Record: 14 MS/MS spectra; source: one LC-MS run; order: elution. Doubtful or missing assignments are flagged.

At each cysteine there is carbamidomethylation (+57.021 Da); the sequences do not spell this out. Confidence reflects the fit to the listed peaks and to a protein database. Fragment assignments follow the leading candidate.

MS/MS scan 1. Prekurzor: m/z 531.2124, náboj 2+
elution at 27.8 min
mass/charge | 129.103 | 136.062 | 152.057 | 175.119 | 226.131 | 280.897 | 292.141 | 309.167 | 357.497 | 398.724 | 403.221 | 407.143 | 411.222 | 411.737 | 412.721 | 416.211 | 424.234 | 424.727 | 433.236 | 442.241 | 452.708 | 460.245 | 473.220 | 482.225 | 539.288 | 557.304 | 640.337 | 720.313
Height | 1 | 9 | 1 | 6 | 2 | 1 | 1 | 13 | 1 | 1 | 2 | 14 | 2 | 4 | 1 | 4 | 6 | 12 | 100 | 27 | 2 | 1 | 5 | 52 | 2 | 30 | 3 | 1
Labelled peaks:
* 175.119 = y1 +R
* 460.245 = y4 +PTS
* 557.304 = y5 +P
* 442.241 = y4-H2O
* 539.288 = y5-H2O
* 640.337 = y6-H3PO4
* 720.313 = y6-H2O
* 398.724 = y7-H3PO4²⁺
* 226.131 = b2-H3PO4
* 407.143 = b3-H3PO4
* 482.225 = p-H3PO4²⁺
Interpretation: S[+79.9663]RT[+79.9663]PPTSR
Confidence in the match: 0.95
Could also be: none

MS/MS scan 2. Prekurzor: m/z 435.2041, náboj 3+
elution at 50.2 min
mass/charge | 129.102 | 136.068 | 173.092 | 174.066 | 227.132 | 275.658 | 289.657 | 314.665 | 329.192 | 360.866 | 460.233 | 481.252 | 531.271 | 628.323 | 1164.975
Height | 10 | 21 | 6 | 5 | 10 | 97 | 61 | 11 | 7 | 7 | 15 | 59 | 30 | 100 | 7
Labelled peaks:
* 329.192 = y3 +GPR
* 460.233 = y4 +M
* 531.271 = y5 +A
* 628.323 = y6 +P
* 314.665 = y6²⁺
* 481.252 = b5-H3PO4
* 289.657 = b6-H3PO4²⁺
Interpretation: SRGPT[+79.9663]PPAMGPR
Confidence in the match: 0.55
Could also be: S[+79.9663]RGPTPPAMGPR, 0.35
Localization is not certain.

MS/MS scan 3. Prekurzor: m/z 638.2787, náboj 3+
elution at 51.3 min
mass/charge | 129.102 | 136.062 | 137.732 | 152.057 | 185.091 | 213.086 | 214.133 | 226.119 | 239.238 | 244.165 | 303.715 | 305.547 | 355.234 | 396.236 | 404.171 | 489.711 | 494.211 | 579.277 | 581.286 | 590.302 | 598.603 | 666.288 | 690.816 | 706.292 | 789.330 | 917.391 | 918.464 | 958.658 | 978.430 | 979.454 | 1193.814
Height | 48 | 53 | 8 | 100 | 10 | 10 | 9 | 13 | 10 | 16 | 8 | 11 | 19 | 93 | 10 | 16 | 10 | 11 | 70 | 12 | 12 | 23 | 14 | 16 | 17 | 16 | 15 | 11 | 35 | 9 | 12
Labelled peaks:
* 244.165 = y2 +PK
* 666.288 = y6
* 978.430 = y9 +PSQ
* 489.711 = y9²⁺
* 214.133 = b2 +RG
* 494.211 = b4 +S[+79.9663]L
* 706.292 = b6 +PD
* 404.171 = b7²⁺ +T
* 129.102 = y1-H2O
* 396.236 = b4-H3PO4
* 789.330 = b7-H2O
* 917.391 = b8-H2O
Interpretation: RGS[+79.9663]LPDTQPSQGPST[+79.9663]PK
Confidence in the match: 0.50
Could also be: RGS[+79.9663]LPDTQPSQGPS[+79.9663]TPK, 0.40
Localization is not certain.

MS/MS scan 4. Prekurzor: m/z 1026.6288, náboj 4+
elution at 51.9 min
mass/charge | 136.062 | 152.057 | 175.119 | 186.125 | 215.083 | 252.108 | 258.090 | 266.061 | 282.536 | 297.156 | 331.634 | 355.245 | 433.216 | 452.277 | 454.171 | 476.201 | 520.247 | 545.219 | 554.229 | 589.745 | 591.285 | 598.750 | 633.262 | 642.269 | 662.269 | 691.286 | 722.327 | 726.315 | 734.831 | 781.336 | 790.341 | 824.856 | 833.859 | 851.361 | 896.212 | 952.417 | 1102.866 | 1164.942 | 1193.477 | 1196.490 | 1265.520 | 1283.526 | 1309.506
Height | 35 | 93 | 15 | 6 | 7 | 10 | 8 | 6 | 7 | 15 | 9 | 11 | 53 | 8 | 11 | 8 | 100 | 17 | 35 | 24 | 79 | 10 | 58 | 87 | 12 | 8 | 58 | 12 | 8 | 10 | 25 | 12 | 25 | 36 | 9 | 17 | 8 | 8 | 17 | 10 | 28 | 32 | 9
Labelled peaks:
* 175.119 = y1 +R
* 433.216 = y4 +GSN
* 520.247 = y5 +S
* 591.285 = y6 +A
* 722.327 = y7 +M
* 851.361 = y8 +E
* 952.417 = y9 +T
* 252.108 = b2 +HN
* 454.171 = b4 +SD
* 662.269 = b6 +AH
* 331.634 = b6²⁺
* 476.201 = b9²⁺ +STT
* 1196.490 = b12 +SSA
* 598.750 = b12²⁺
* 1283.526 = b13 +S
* 642.269 = b13²⁺
* 726.315 = b15²⁺ +PA
* 790.341 = b16²⁺ +Q
* 1193.477 = y12-H3PO4
* 554.229 = b11-H2O²⁺
* 589.745 = b12-H2O²⁺
* 1265.520 = b13-H2O
* 633.262 = b13-H2O²⁺
* 781.336 = b16-H2O²⁺
* 824.856 = b17-H3PO4²⁺
* 258.090 = PC internal
* 297.156 = PAQ internal
Interpretation: HNSDAHSTTSSASPAQS[+79.9663]PCYSNQSDDGS[+79.9663]DTEMASGSNR
Confidence in the match: 0.40
Could also be: HNSDAHSTTSSASPAQSPCYS[+79.9663]NQSDDGS[+79.9663]DTEMASGSNR, 0.15; HNSDAHSTTSSASPAQSPCYSNQS[+79.9663]DDGS[+79.9663]DTEMASGSNR, 0.15; HNSDAHSTTSSASPAQSPCY[+79.9663]SNQSDDGS[+79.9663]DTEMASGSNR, 0.05; anything else, 0.25
Localization is not certain.

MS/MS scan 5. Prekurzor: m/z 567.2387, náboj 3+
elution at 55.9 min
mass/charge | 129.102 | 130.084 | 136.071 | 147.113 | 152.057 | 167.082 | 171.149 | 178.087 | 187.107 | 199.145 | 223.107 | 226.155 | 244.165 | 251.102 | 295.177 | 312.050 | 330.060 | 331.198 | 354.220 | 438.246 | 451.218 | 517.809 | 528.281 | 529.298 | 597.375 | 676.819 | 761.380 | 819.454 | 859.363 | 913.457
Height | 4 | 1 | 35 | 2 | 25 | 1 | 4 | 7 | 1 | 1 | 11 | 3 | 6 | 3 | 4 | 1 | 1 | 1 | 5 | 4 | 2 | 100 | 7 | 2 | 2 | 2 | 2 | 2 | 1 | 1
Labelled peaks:
* 147.113 = y1 +K
* 244.165 = y2 +P
* 331.198 = y3 +S
* 529.298 = y5 +PT
* 859.363 = y7 +YS[+79.9663]
* 251.102 = b2 +YS
* 129.102 = y1-H2O
* 130.084 = y1-NH3
* 226.155 = y2-H2O
* 761.380 = y7-H3PO4
* 223.107 = a2
Interpretation: YSPTS[+79.9663]PKYS[+79.9663]PTSPK
Confidence in the match: 0.50
Could also be: YS[+79.9663]PTSPKYS[+79.9663]PTSPK, 0.20; YSPT[+79.9663]SPKYS[+79.9663]PTSPK, 0.15; anything else, 0.15
Localization is not certain.

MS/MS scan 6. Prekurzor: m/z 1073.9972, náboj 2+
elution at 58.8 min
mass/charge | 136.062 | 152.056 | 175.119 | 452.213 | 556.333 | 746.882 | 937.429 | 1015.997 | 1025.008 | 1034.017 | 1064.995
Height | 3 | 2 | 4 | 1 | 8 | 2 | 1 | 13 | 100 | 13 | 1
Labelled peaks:
* 175.119 = y1 +R
* 556.333 = y4 +PQR
* 746.882 = y13-H3PO4²⁺
* 452.213 = b5-H2O
* 1025.008 = p-H3PO4²⁺
* 1064.995 = p-H2O²⁺
Interpretation: [-17.0265]-QGSITSPQANEQSVT[+79.9663]PQRR
Confidence in the match: 0.40
Could also be: [-17.0265]-QGSITSPQANEQS[+79.9663]VTPQRR, 0.15; anything else, 0.45
Localization is not certain.

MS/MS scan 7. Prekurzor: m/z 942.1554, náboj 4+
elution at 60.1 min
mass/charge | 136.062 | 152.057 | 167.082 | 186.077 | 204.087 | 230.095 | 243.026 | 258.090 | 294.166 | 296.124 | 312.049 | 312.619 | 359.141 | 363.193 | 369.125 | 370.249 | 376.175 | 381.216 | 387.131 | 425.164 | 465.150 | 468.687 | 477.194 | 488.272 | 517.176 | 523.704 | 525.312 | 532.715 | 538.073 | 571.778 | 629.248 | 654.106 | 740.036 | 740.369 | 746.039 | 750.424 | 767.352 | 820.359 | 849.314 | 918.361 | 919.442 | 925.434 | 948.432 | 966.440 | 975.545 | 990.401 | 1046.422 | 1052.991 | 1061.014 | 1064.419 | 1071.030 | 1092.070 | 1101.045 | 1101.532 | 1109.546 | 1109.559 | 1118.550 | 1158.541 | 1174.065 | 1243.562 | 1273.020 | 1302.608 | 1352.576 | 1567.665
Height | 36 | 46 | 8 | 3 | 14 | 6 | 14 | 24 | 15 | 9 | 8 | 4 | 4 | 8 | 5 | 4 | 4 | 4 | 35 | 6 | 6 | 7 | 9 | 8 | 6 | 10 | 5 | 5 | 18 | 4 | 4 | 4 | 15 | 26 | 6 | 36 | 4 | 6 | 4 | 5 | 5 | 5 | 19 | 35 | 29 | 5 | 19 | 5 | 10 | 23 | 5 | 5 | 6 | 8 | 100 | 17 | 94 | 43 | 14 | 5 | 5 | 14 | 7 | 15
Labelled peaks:
* 525.312 = y4
* 750.424 = y6 +PQ
* 975.545 = y8 +PQ
* 488.272 = y8²⁺
* 571.778 = y9²⁺ +S[+79.9663]
* 1158.541 = y21²⁺
* 294.166 = b2 +RH
* 849.314 = b7
* 425.164 = b7²⁺
* 468.687 = b8²⁺ +S
* 1064.419 = b9 +Q
* 532.715 = b9²⁺
* 370.249 = y3-H2O
* 919.442 = y17-H3PO4²⁺
* 1052.991 = y19-NH3²⁺
* 1061.014 = y20-H3PO4²⁺
* 1109.546 = y21-H3PO4²⁺
* 1174.065 = y22-H3PO4²⁺
* 1302.608 = y24-H3PO4²⁺
* 363.193 = b3-H3PO4
* 629.248 = b5-H2O
* 359.141 = b6-NH3²⁺
* 376.175 = b7-H3PO4²⁺
* 918.361 = b8-H2O
* 966.440 = b9-H3PO4
* 1046.422 = b9-H2O
* 523.704 = b9-H2O²⁺
* 1352.576 = b12-H3PO4
* 230.095 = PC-CO internal
* 258.090 = PC internal
* 369.125 = PCE-H2O internal
* 381.216 = PPSV internal
* 387.131 = PCE internal
Interpretation: RHS[+79.9663]SVSDSQPCEPPSVGTEYSQGAS[+79.9663]PQPQHQLK
Confidence in the match: 0.50
Could also be: RHSS[+79.9663]VSDSQPCEPPSVGTEYSQGAS[+79.9663]PQPQHQLK, 0.15; RHSSVS[+79.9663]DSQPCEPPSVGTEYSQGAS[+79.9663]PQPQHQLK, 0.10; anything else, 0.25
Localization is not certain.

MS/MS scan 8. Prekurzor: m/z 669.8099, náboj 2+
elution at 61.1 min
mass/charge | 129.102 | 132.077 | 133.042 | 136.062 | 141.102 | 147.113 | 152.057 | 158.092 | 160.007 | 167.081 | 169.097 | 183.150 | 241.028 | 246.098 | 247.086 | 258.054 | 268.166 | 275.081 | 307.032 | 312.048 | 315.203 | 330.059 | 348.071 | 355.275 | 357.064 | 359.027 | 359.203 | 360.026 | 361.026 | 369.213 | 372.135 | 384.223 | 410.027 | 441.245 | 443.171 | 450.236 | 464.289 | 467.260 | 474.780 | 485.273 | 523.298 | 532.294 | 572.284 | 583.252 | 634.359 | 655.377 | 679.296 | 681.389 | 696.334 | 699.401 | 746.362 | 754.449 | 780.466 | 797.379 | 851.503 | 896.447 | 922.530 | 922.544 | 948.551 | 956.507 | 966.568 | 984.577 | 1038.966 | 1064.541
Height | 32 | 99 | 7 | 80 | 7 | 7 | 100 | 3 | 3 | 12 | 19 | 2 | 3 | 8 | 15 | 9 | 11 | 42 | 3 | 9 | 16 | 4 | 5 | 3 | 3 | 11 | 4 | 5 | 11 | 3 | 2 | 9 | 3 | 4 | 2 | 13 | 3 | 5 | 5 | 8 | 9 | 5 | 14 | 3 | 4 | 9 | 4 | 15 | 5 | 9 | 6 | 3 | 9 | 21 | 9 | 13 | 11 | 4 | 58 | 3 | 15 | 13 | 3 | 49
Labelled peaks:
* 147.113 = y1 +K
* 315.203 = y3 +PA
* 583.252 = y5 +TS[+79.9663]
* 696.334 = y6 +L
* 797.379 = y7 +T
* 896.447 = y8 +V
* 1064.541 = y10 +PA
* 275.081 = b2 +NC
* 372.135 = b3 +P
* 443.171 = b4 +A
* 129.102 = y1-H2O
* 384.223 = y4-H3PO4
* 485.273 = y5-H3PO4
* 699.401 = y7-H3PO4
* 966.568 = y10-H3PO4
* 258.054 = b2-NH3
* 247.086 = a2
* 268.166 = PAV internal
* 369.213 = PAVT internal
* 133.042 = imm C(cam)
Interpretation: NCPAVTLTS[+79.9663]PAK
Confidence in the match: 0.95
Could also be: none

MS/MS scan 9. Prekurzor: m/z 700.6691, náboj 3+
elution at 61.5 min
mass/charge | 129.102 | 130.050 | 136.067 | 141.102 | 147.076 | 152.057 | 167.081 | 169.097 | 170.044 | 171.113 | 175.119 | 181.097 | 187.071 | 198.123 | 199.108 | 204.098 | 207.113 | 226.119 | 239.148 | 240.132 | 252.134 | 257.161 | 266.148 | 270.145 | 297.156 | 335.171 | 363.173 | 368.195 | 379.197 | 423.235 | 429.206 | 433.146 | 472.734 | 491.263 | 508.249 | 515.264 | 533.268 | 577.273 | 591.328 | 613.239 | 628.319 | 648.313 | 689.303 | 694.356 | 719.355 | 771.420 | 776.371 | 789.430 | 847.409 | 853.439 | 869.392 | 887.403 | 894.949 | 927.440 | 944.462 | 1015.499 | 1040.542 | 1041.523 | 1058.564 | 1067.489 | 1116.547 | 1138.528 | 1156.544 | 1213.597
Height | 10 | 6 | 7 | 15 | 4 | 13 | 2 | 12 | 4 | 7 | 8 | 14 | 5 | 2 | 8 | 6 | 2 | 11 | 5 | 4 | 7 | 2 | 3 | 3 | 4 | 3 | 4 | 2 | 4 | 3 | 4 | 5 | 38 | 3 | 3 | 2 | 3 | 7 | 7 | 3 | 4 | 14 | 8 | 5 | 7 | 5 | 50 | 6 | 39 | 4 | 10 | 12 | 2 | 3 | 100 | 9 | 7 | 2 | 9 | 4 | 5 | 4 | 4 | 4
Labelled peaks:
* 175.119 = y1 +R
* 577.273 = y4 +CLE
* 648.313 = y5 +A
* 719.355 = y6 +A
* 776.371 = y7 +G
* 847.409 = y8 +A
* 944.462 = y9 +P
* 472.734 = y9²⁺
* 1015.499 = y10 +A
* 508.249 = y10²⁺
* 1116.547 = y11 +T
* 1213.597 = y12 +P
* 257.161 = b2 +KQ
* 689.303 = b6
* 887.403 = b8 +PT
* 1156.544 = b11 +PTA
* 927.440 = y9-NH3
* 239.148 = b2-H2O
* 240.132 = b2-NH3
* 169.097 = b3-NH3²⁺
* 423.235 = b4-H3PO4
* 591.328 = b6-H3PO4
* 789.430 = b8-H3PO4
* 869.392 = b8-H2O
* 1067.489 = b10-H2O
* 1058.564 = b11-H3PO4
* 1138.528 = b11-H2O
* 171.113 = PT-CO internal
* 181.097 = PT-H2O internal
* 198.123 = QP-CO internal
* 199.108 = PT internal
* 226.119 = QP internal
* 252.134 = APT-H2O internal
* 266.148 = PAP internal
* 270.145 = APT internal
* 297.156 = APAG internal
* 368.195 = PAGAA internal
* 433.146 = PS[+79.9663]PA internal
Interpretation: KQPS[+79.9663]PAPTPTAPAGAACLER
Confidence in the match: 0.99
Could also be: none

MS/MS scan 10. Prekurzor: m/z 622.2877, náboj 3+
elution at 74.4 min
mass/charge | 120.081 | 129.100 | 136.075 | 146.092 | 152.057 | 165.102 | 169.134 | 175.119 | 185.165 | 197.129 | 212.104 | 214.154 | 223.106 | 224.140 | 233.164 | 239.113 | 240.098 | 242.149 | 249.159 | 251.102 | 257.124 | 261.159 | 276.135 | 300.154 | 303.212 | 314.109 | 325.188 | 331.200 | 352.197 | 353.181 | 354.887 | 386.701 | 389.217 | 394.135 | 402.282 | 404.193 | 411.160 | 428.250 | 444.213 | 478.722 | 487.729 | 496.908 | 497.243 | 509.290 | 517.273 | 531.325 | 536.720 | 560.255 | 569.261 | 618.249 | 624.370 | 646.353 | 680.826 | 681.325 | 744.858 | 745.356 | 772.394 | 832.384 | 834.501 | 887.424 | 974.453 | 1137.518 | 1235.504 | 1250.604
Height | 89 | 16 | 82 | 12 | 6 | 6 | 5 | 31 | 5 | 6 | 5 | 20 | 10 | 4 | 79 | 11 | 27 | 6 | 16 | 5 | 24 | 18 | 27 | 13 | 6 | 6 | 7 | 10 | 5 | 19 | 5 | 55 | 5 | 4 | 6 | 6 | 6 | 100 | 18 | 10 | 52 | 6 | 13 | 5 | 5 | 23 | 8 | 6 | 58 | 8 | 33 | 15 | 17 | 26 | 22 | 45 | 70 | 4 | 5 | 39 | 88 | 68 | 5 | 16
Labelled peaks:
* 175.119 = y1 +R
* 303.212 = y2 +K
* 402.282 = y3 +V
* 531.325 = y4 +E
* 646.353 = y5 +D
* 536.720 = y9²⁺
* 1235.504 = y10 +Y
* 618.249 = y10²⁺
* 261.159 = b2 +LF
* 389.217 = b3 +Q
* 517.273 = b4 +Q
* 772.394 = y7-H3PO4
* 386.701 = y7-H3PO4²⁺
* 887.424 = y8-H3PO4
* 444.213 = y8-H3PO4²⁺
* 974.453 = y9-H3PO4
* 487.729 = y9-H3PO4²⁺
* 1137.518 = y10-H3PO4
* 569.261 = y10-H3PO4²⁺
* 1250.604 = y11-H3PO4
* 233.164 = a2
* 214.154 = QI-CO internal
* 223.106 = YS-CO internal
* 242.149 = QI internal
* 251.102 = YS internal
* 257.124 = QQ internal
* 276.135 = FQ internal
* 404.193 = FQQ internal
* 120.081 = imm F
* 136.075 = imm Y
Interpretation: LFQQIYSDGS[+79.9663]DEVKR
Confidence in the match: 0.99
Could also be: none

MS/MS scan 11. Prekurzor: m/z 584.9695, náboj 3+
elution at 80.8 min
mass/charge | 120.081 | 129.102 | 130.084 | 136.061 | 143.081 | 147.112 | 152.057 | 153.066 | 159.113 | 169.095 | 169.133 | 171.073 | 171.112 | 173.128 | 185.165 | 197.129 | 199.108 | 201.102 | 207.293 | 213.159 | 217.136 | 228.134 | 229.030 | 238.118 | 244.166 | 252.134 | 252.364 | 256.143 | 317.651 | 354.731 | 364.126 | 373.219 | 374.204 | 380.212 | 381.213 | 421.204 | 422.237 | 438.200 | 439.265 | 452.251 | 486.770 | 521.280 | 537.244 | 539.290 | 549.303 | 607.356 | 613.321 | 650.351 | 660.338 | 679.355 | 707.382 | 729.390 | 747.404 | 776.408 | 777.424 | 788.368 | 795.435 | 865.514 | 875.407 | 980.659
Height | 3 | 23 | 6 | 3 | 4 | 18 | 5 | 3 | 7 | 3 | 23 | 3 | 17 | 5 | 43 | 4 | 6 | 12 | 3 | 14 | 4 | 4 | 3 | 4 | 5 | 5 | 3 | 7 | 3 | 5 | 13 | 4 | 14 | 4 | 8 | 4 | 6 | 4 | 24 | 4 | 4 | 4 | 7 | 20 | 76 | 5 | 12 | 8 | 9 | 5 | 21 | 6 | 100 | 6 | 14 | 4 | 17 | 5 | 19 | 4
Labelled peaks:
* 147.112 = y1 +K
* 381.213 = y3 +SF
* 452.251 = y4 +A
* 549.303 = y5 +P
* 650.351 = y6 +T
* 747.404 = y7 +P
* 374.204 = y7²⁺
* 537.244 = b4
* 317.651 = b5²⁺ +P
* 129.102 = y1-H2O
* 130.084 = y1-NH3
* 729.390 = y7-H2O
* 422.237 = y8-NH3²⁺
* 120.081 = b2-H2O²⁺
* 439.265 = b4-H3PO4
* 607.356 = b6-H3PO4
* 788.368 = b7-H2O
* 795.435 = b8-H3PO4
* 875.407 = b8-H2O
* 438.200 = b8-H2O²⁺
* 171.112 = PT-CO internal
* 199.108 = PT internal
Interpretation: KQS[+79.9663]LPATSIPTPASFK
Confidence in the match: 0.99
Could also be: none

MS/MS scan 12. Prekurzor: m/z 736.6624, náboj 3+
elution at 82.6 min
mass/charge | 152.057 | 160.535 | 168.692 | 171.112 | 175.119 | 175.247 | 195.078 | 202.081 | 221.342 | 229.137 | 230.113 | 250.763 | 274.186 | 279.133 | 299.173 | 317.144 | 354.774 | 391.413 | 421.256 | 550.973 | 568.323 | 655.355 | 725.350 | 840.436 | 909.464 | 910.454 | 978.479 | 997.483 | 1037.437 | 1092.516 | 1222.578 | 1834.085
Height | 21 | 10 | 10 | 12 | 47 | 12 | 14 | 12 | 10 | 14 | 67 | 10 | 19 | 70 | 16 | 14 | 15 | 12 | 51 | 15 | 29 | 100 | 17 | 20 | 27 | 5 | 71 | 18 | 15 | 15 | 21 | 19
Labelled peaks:
* 175.119 = y1 +R
* 274.186 = y2 +V
* 421.256 = y3 +F
* 568.323 = y4 +F
* 655.355 = y5 +S
* 840.436 = y7 +GQ
* 230.113 = b2 +TQ
* 317.144 = b3 +S
* 909.464 = y8-H3PO4
* 725.350 = b7-H2O
* 171.112 = GL internal
* 202.081 = NS internal
* 299.173 = QGL internal
Interpretation: TQSQQGLQENSS[+79.9663]GQSFFVR
Confidence in the match: 0.90
Could also be: TQSQQGLQENS[+79.9663]SGQSFFVR, 0.10
Localization is not certain.

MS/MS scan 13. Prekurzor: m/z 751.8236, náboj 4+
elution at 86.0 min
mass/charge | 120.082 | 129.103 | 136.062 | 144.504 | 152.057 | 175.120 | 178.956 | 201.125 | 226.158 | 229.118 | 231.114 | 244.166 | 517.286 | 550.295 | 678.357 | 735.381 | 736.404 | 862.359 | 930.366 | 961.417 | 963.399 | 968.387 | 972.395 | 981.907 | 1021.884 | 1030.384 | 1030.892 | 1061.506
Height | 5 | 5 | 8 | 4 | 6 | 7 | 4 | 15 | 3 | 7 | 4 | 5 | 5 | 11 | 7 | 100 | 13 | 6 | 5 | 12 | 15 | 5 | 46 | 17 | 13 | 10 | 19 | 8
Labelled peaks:
* 175.120 = y1 +R
* 550.295 = y4 +EVF
* 678.357 = y5 +Q
* 735.381 = y6 +G
* 229.118 = b2 +VE
* 968.387 = b8
* 1030.384 = b17²⁺
* 1021.884 = b17-NH3²⁺
* 201.125 = a2
* 120.082 = imm F
* 1030.892 = b17²⁺ isotope
Interpretation: VEEDHGWDQESSLHES[+79.9663]NPLGQEVFR
Confidence in the match: 0.40
Could also be: VEEDHGWDQESS[+79.9663]LHESNPLGQEVFR, 0.25; VEEDHGWDQES[+79.9663]SLHESNPLGQEVFR, 0.25
Localization is not certain.

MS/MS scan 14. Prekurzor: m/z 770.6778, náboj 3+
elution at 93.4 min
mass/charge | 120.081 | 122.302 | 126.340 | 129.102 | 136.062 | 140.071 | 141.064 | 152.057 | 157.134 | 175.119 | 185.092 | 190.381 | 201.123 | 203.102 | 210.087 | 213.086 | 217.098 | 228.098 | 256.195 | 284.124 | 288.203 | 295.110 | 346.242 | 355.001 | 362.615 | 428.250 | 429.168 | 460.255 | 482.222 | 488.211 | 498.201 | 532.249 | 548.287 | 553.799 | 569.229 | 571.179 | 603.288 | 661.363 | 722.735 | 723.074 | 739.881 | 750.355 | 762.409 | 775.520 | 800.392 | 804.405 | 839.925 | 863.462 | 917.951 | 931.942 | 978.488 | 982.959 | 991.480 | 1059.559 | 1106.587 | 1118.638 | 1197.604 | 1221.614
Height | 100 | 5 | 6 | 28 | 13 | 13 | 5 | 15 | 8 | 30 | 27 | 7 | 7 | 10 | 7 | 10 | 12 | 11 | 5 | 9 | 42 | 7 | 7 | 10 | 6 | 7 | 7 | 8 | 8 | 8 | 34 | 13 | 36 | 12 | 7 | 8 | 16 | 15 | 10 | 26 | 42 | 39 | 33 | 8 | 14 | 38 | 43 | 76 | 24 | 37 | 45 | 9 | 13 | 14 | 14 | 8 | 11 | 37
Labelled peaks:
* 175.119 = y1 +R
* 288.203 = y2 +L
* 548.287 = y4 +ME
* 661.363 = y5 +I
* 762.409 = y6 +T
* 863.462 = y7 +T
* 978.488 = y8 +D
* 1106.587 = y9 +K
* 553.799 = y9²⁺
* 1221.614 = y10 +D
* 739.881 = y13²⁺ +GTV
* 804.405 = y14²⁺ +E
* 839.925 = y15²⁺ +A
* 917.951 = y17-H3PO4²⁺
* 991.480 = y18-H3PO4²⁺
* 213.086 = b2-H2O
* 203.102 = a2
* 201.123 = TV internal
* 120.081 = imm F
Interpretation: ETFS[+79.9663]SAEGTVDKDTTIMELR
Confidence in the match: 0.70
Could also be: ETFSS[+79.9663]AEGTVDKDTTIMELR, 0.25
Localization is not certain.

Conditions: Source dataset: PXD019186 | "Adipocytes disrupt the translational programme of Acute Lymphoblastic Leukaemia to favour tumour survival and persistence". Source organism: Homo sapiens. Conditions of this sample: strain: Nalm-6; material: leukaemia cells isolated from co-culture; health: acute lymphoblastic leukaemia; medium: RPMI 1640 with 10% FBS; extract: phosphopeptides (TiO2 enrichment). Peptides were generated by digestion with trypsin. Instrument of acquisition: Q Exactive.